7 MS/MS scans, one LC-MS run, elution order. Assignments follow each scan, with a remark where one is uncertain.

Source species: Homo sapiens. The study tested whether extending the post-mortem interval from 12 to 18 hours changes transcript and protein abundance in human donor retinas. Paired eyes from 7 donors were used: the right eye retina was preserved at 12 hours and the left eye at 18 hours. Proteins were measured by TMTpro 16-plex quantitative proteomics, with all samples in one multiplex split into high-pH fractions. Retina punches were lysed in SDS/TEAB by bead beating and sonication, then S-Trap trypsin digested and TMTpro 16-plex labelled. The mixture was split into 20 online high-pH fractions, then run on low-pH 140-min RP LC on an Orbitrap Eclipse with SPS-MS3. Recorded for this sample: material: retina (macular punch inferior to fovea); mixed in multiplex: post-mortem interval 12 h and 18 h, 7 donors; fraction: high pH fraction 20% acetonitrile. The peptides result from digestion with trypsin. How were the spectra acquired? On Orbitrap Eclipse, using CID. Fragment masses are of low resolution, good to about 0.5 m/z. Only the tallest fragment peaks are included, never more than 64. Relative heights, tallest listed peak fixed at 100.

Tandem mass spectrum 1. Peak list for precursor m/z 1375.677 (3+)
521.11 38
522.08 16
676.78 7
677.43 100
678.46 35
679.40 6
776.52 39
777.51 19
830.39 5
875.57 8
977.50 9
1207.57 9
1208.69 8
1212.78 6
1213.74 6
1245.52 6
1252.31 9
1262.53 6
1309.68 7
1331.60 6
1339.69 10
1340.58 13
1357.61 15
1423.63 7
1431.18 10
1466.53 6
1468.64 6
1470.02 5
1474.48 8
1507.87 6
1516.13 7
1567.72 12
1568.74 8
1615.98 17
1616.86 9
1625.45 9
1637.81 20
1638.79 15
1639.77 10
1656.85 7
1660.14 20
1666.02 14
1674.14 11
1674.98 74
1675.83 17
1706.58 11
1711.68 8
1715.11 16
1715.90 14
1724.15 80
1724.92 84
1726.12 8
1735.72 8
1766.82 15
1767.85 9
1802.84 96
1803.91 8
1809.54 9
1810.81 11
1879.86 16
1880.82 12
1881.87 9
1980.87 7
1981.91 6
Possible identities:
* [+304.2071]-NQDDSLTETDTLEITDQ[+0.9840]DMFGDASTSLVVPEK[+304.2071] as its M+1 isotope | 65%
* [+304.2071]-NQDDSLTETDTLEITDQDMFGDASTSLVVPEK[+304.2071] as its M+2 isotope | 25%
A deamidated peptide is hard to tell from a heavier isotope of the unmodified one.
Protein match: Phosphofurin acidic cluster sorting protein 1 (PACS1, Q6VY07)
Peak assignments (best match):
521.11 38 ?
522.08 16 ?
676.78 7 ?
677.43 100 y3
678.46 35 y3 M+1
679.40 6 ?
776.52 39 y4
777.51 19 y4 M+1
830.39 5 ?
875.57 8 y5
977.50 9 b6
1207.57 9 b8
1208.69 8 b8 M+1
1212.78 6 ?
1213.74 6 ?
1245.52 6 ?
1252.31 9 ?
1262.53 6 ?
1309.68 7 b20^2
1331.60 6 ?
1339.69 10 ?
1340.58 13 ?
1357.61 15 ?
1423.63 7 b10
1431.18 10 b23^2
1466.53 6 ?
1468.64 6 ?
1470.02 5 ?
1474.48 8 ?
1507.87 6 ?
1516.13 7 b25-H2O^2
1567.72 12 ?
1568.74 8 ?
1615.98 17 ?
1616.86 9 ?
1625.45 9 b27^2
1637.81 20 b12
1638.79 15 b12 M+1
1639.77 10 ?
1656.85 7 ?
1660.14 20 ?
1666.02 14 ?
1674.14 11 ?
1674.98 74 b28^2
1675.83 17 ?
1706.58 11 ?
1711.68 8 ?
1715.11 16 ?
1715.90 14 ?
1724.15 80 b29^2
1724.92 84 ?
1726.12 8 ?
1735.72 8 ?
1766.82 15 b13
1767.85 9 b13 M+1
1802.84 96 ?
1803.91 8 ?
1809.54 9 ?
1810.81 11 ?
1879.86 16 b14
1880.82 12 b14 M+1
1881.87 9 ?
1980.87 7 b15
1981.91 6 b15 M+1

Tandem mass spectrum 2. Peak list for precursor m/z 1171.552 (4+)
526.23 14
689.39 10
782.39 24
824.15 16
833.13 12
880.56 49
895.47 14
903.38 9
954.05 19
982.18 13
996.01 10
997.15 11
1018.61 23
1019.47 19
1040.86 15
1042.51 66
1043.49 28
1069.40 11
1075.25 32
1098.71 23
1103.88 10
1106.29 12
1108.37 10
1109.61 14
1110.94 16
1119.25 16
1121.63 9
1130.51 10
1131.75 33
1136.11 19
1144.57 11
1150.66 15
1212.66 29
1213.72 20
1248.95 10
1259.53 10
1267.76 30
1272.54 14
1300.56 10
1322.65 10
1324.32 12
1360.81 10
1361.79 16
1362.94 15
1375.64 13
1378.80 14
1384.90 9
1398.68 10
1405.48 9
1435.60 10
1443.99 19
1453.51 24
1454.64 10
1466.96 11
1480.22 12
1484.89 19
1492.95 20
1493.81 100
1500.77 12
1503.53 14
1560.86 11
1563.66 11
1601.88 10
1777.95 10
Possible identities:
* [+304.2071]-QLETNQLDMDATLEELSVQQETEDQNYGIFLEM[+15.9949]MEAR as its M+1 isotope | 85%
Modified residues: a TMTpro tag on the N-terminus and oxidation on M33
Backbone bonds with an ion: 11 of 36
Protein match: Rab-like protein 6 (RABL6, Q3YEC7)
Peak assignments:
526.23 14 ?
689.39 10 ?
782.39 24 y6
824.15 16 ?
833.13 12 ?
880.56 49 ?
895.47 14 y7
903.38 9 ?
954.05 19 ?
982.18 13 y16^2
996.01 10 ?
997.15 11 ?
1018.61 23 b6
1019.47 19 ?
1040.86 15 ?
1042.51 66 y8
1043.49 28 y8 M+1
1069.40 11 ?
1075.25 32 b16^2
1098.71 23 ?
1103.88 10 ?
1106.29 12 ?
1108.37 10 ?
1109.61 14 ?
1110.94 16 ?
1119.25 16 ?
1121.63 9 ?
1130.51 10 ?
1131.75 33 b7
1136.11 19 ?
1144.57 11 ?
1150.66 15 ?
1212.66 29 y10
1213.72 20 y10 M+1
1248.95 10 ?
1259.53 10 ?
1267.76 30 y21^2
1272.54 14 ?
1300.56 10 ?
1322.65 10 ?
1324.32 12 y22^2
1360.81 10 b21^2 or b9-NH3
1361.79 16 ?
1362.94 15 ?
1375.64 13 y11
1378.80 14 ?
1384.90 9 ?
1398.68 10 ?
1405.48 9 ?
1435.60 10 ?
1443.99 19 ?
1453.51 24 y24^2
1454.64 10 ?
1466.96 11 b23-H2O^2
1480.22 12 ?
1484.89 19 ?
1492.95 20 ?
1493.81 100 ?
1500.77 12 y25-H2O^2
1503.53 14 ?
1560.86 11 ?
1563.66 11 ?
1601.88 10 ?
1777.95 10 b13

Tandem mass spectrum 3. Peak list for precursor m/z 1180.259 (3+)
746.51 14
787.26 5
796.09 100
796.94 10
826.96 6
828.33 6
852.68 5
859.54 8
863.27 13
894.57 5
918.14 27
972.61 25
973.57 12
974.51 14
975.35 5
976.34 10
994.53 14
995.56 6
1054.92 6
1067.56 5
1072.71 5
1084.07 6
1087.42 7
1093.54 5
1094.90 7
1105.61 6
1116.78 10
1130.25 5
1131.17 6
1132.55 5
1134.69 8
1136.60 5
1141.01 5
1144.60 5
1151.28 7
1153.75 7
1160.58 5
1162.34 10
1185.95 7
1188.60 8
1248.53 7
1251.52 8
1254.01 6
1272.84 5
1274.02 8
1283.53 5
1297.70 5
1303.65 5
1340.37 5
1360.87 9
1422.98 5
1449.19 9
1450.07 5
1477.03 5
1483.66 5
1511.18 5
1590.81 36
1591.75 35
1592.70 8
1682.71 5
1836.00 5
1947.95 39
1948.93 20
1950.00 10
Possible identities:
* [+304.2071]-QVDVLIDTC[+57.0215]QGDDALPN[+0.9840]GLDVTFEVTELR as its M+1 isotope | 90%
Modified residues: a TMTpro tag on the N-terminus, carbamidomethylation on C9 and deamidation on N17
Backbone bonds with an ion: 7 of 28
Protein match: Sorting and assembly machinery component 50 homolog (SAMM50, Q9Y512)
Peak assignments:
746.51 14 b4 or y6
787.26 5 ?
796.09 100 y14^2
796.94 10 ?
826.96 6 ?
828.33 6 ?
852.68 5 y15^2
859.54 8 b5
863.27 13 ?
894.57 5 ?
918.14 27 b14^2
972.61 25 b6
973.57 12 b6 M+1
974.51 14 b15^2
975.35 5 ?
976.34 10 ?
994.53 14 y8
995.56 6 y8 M+1
1054.92 6 ?
1067.56 5 ?
1072.71 5 ?
1084.07 6 ?
1087.42 7 ?
1093.54 5 y9
1094.90 7 ?
1105.61 6 ?
1116.78 10 ?
1130.25 5 ?
1131.17 6 ?
1132.55 5 ?
1134.69 8 ?
1136.60 5 ?
1141.01 5 ?
1144.60 5 ?
1151.28 7 ?
1153.75 7 ?
1160.58 5 ?
1162.34 10 ?
1185.95 7 ?
1188.60 8 b8
1248.53 7 ?
1251.52 8 ?
1254.01 6 ?
1272.84 5 b21^2
1274.02 8 ?
1283.53 5 y23^2
1297.70 5 ?
1303.65 5 y11-H2O
1340.37 5 y24^2
1360.87 9 ?
1422.98 5 ?
1449.19 9 ?
1450.07 5 ?
1477.03 5 ?
1483.66 5 ?
1511.18 5 ?
1590.81 36 y14
1591.75 35 y14 M+1
1592.70 8 ?
1682.71 5 ?
1836.00 5 ?
1947.95 39 b15
1948.93 20 b15 M+1
1950.00 10 ?

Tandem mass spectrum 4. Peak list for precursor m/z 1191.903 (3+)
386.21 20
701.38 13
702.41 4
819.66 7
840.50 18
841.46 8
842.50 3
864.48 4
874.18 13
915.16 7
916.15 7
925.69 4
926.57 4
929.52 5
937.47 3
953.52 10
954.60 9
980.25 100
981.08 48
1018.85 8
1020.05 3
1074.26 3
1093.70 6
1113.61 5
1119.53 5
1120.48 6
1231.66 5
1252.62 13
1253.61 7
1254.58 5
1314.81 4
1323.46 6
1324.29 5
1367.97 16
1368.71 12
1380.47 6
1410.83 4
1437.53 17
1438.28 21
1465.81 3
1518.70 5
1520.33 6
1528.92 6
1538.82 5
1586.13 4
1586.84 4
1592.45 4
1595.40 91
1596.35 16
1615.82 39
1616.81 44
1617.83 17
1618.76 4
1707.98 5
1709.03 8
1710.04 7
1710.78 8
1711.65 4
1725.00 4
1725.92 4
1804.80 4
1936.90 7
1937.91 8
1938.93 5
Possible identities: not identified

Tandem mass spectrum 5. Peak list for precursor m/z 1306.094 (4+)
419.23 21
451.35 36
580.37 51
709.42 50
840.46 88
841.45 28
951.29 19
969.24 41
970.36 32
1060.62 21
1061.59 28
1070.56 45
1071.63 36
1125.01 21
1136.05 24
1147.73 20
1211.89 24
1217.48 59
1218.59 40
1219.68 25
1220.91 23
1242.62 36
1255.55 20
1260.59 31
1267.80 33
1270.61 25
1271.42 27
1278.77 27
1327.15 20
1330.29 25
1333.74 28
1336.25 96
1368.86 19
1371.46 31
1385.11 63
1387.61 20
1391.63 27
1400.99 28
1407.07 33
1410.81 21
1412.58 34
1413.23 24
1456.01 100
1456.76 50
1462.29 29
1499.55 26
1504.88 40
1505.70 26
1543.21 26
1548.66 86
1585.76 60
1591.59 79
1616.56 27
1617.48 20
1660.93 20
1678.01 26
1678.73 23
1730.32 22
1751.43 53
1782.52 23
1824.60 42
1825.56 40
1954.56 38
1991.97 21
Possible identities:
* [+304.2071]-NPQNSSQSADGLR[+0.9840]C[+57.0215]AVSDVEMQEHYDEFFEEVFTEMEEK[+304.2071] | 45%
* [+304.2071]-NPQN[+0.9840]SSQSADGLRC[+57.0215]AVSDVEMQEHYDEFFEEVFTEMEEK[+304.2071] | 15%
* [+304.2071]-N[+0.9840]PQNSSQSADGLRC[+57.0215]AVSDVEMQEHYDEFFEEVFTEMEEK[+304.2071] | 10%
* [+304.2071]-NPQNSSQSADGLRC[+57.0215]AVSDVEMQ[+0.9840]EHYDEFFEEVFTEMEEK[+304.2071] | 5%
The peaks do not settle the modification site.
Peak assignments (best match):
419.23 21 b1
451.35 36 y1
580.37 51 y2
709.42 50 y3
840.46 88 y4
841.45 28 y4 M+1
951.29 19 ?
969.24 41 ?
970.36 32 ?
1060.62 21 b7
1061.59 28 ?
1070.56 45 y6
1071.63 36 y6 M+1
1125.01 21 ?
1136.05 24 ?
1147.73 20 ?
1211.89 24 ?
1217.48 59 y7
1218.59 40 ?
1219.68 25 ?
1220.91 23 ?
1242.62 36 ?
1255.55 20 ?
1260.59 31 ?
1267.80 33 b21-H2O^2
1270.61 25 ?
1271.42 27 ?
1278.77 27 ?
1327.15 20 ?
1330.29 25 ?
1333.74 28 b10
1336.25 96 ?
1368.86 19 ?
1371.46 31 ?
1385.11 63 ?
1387.61 20 ?
1391.63 27 ?
1400.99 28 y19^2
1407.07 33 ?
1410.81 21 ?
1412.58 34 ?
1413.23 24 ?
1456.01 100 ?
1456.76 50 ?
1462.29 29 ?
1499.55 26 ?
1504.88 40 ?
1505.70 26 ?
1543.21 26 ?
1548.66 86 ?
1585.76 60 ?
1591.59 79 ?
1616.56 27 y23^2
1617.48 20 ?
1660.93 20 b13
1678.01 26 ?
1678.73 23 ?
1730.32 22 ?
1751.43 53 ?
1782.52 23 ?
1824.60 42 b29^2
1825.56 40 ?
1954.56 38 ?
1991.97 21 ?

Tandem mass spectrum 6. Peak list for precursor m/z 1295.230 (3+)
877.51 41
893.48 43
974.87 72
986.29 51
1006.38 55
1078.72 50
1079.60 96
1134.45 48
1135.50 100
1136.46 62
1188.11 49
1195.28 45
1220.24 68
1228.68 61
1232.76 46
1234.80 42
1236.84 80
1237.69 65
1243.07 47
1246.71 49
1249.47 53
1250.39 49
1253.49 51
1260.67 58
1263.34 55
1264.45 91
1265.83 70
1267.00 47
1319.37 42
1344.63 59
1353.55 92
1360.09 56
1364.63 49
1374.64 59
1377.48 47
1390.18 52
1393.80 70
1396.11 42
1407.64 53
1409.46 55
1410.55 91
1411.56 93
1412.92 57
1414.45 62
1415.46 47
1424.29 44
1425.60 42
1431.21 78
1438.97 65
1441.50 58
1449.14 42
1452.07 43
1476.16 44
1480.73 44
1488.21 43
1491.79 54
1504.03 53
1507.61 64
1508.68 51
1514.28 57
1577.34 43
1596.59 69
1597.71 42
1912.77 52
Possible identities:
* [+304.2071]-NVEMVEGDQGQM[+15.9949]C[+57.0215]INMEWGAFGDN[+0.9840]GC[+57.0215]LDDIR as its M+2 isotope | 30%
* [+304.2071]-NVEMVEGDQGQMC[+57.0215]INM[+15.9949]EWGAFGDNGC[+57.0215]LDDIR as its M+3 isotope | 5%
* [+304.2071]-NVEMVEGDQGQM[+15.9949]C[+57.0215]INMEWGAFGDNGC[+57.0215]LDDIR as its M+3 isotope | 5%
Peak assignments (best match):
877.51 41 b5
893.48 43 ?
974.87 72 ?
986.29 51 y17^2
1006.38 55 b6
1078.72 50 ?
1079.60 96 ?
1134.45 48 ?
1135.50 100 y10
1136.46 62 y10 M+1
1188.11 49 ?
1195.28 45 ?
1220.24 68 ?
1228.68 61 ?
1232.76 46 ?
1234.80 42 ?
1236.84 80 b18^2
1237.69 65 ?
1243.07 47 ?
1246.71 49 ?
1249.47 53 ?
1250.39 49 ?
1253.49 51 ?
1260.67 58 ?
1263.34 55 ?
1264.45 91 ?
1265.83 70 ?
1267.00 47 ?
1319.37 42 ?
1344.63 59 ?
1353.55 92 y12
1360.09 56 ?
1364.63 49 ?
1374.64 59 ?
1377.48 47 ?
1390.18 52 ?
1393.80 70 ?
1396.11 42 ?
1407.64 53 ?
1409.46 55 ?
1410.55 91 y13
1411.56 93 y13 M+1
1412.92 57 ?
1414.45 62 ?
1415.46 47 ?
1424.29 44 ?
1425.60 42 ?
1431.21 78 ?
1438.97 65 y25^2
1441.50 58 ?
1449.14 42 ?
1452.07 43 ?
1476.16 44 ?
1480.73 44 ?
1488.21 43 ?
1491.79 54 b11
1504.03 53 ?
1507.61 64 ?
1508.68 51 ?
1514.28 57 ?
1577.34 43 ?
1596.59 69 y14
1597.71 42 y14 M+1
1912.77 52 ?

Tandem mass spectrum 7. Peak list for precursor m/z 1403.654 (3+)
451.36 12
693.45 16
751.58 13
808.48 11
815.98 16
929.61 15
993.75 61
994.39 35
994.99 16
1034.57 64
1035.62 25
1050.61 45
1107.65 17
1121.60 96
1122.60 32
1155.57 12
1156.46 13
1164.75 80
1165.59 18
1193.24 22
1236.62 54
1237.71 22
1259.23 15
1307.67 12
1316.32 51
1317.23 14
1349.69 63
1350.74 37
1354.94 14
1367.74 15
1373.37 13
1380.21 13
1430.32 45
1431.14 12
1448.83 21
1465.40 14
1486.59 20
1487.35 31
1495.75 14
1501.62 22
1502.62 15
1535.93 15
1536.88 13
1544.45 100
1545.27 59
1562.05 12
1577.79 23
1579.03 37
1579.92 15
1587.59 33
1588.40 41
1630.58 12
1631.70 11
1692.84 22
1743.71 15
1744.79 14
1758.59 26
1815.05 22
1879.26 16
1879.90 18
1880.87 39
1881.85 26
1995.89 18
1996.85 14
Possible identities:
* [+304.2071]-EHFC[+57.0215]DYTEDELNEILN[+0.9840]GMDEVLDSPEDLEK[+304.2071] as its M+1 isotope | 50%
* [+304.2071]-EHFC[+57.0215]DYTEDELN[+0.9840]EILNGMDEVLDSPEDLEK[+304.2071] as its M+1 isotope | 40%
Protein match: Ankyrin-2 (ANK2, Q01484)
Peak assignments (best match):
451.36 12 y1
693.45 16 y3
751.58 13 b9^2
808.48 11 y4
815.98 16 b10^2
929.61 15 b12^2
993.75 61 b13^2
994.39 35 ?
994.99 16 ?
1034.57 64 y6
1035.62 25 y6 M+1
1050.61 45 b14^2
1107.65 17 ?
1121.60 96 y7
1122.60 32 y7 M+1
1155.57 12 b16-H2O^2
1156.46 13 b6
1164.75 80 b16^2
1165.59 18 ?
1193.24 22 b17^2
1236.62 54 y8
1237.71 22 y8 M+1
1259.23 15 ?
1307.67 12 ?
1316.32 51 b19^2
1317.23 14 ?
1349.69 63 y9
1350.74 37 y9 M+1
1354.94 14 ?
1367.74 15 ?
1373.37 13 ?
1380.21 13 ?
1430.32 45 b21^2
1431.14 12 ?
1448.83 21 y10
1465.40 14 ?
1486.59 20 b22^2
1487.35 31 ?
1495.75 14 ?
1501.62 22 b9
1502.62 15 b9 M+1
1535.93 15 ?
1536.88 13 ?
1544.45 100 b23^2
1545.27 59 ?
1562.05 12 ?
1577.79 23 y11
1579.03 37 ?
1579.92 15 ?
1587.59 33 b24^2
1588.40 41 ?
1630.58 12 b10
1631.70 11 b10 M+1
1692.84 22 y12
1743.71 15 b11
1744.79 14 b11 M+1
1758.59 26 b27^2
1815.05 22 b28^2
1879.26 16 b29^2
1879.90 18 ?
1880.87 39 y14
1881.85 26 y14 M+1
1995.89 18 y15
1996.85 14 y15 M+1